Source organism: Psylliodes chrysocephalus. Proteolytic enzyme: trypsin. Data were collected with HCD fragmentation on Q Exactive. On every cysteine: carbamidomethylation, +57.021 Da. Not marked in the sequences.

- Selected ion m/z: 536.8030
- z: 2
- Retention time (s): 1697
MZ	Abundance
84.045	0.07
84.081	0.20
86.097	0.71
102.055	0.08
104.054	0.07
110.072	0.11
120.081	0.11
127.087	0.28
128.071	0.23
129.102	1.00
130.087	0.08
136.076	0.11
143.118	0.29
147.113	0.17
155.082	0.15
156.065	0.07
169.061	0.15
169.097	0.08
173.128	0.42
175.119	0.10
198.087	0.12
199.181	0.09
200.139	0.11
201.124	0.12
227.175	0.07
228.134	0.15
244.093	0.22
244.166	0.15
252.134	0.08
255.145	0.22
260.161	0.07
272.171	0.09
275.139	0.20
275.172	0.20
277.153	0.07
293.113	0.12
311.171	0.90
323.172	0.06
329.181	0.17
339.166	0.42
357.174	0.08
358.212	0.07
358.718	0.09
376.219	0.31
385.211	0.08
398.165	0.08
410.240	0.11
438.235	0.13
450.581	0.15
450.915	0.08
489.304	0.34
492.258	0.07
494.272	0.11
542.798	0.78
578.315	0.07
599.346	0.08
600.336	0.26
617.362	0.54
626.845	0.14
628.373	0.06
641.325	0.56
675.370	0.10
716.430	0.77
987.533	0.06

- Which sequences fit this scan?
  EGGIVQLTGAK, probability 99%

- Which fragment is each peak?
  {"147.113": "y1", "275.172": "y3", "376.219": "y4", "489.304": "y5", "617.362": "y6", "716.430": "y7", "358.718": "y7^2", "244.093": "b3", "357.174": "b4", "129.102": "y1-H2O", "130.087": "y1-NH3", "200.139": "y2-H2O", "201.124": "y2-NH3", "358.212": "y4-H2O", "599.346": "y6-H2O", "600.336": "y6-NH3", "169.061": "b2-H2O", "339.166": "b4-H2O", "438.235": "b5-H2O", "102.055": "a1", "329.181": "a4", "228.134": "int. GGI", "84.045": "immonium E-H2O", "84.081": "immonium K-NH3", "86.097": "immonium L/I"}

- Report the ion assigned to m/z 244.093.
  That's b3 at m/z 244.093, in other words the first 3 residues (EGG), charge 1+.

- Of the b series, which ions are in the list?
  b3 and b4.

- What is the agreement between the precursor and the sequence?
  Referenced to the computed m/z of 536.8035, the error is -0.9 ppm.

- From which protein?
  Dihydropteridine reductase (PSYICH_LOCUS15407, A0A9P0GNQ8), residues 121 to 131.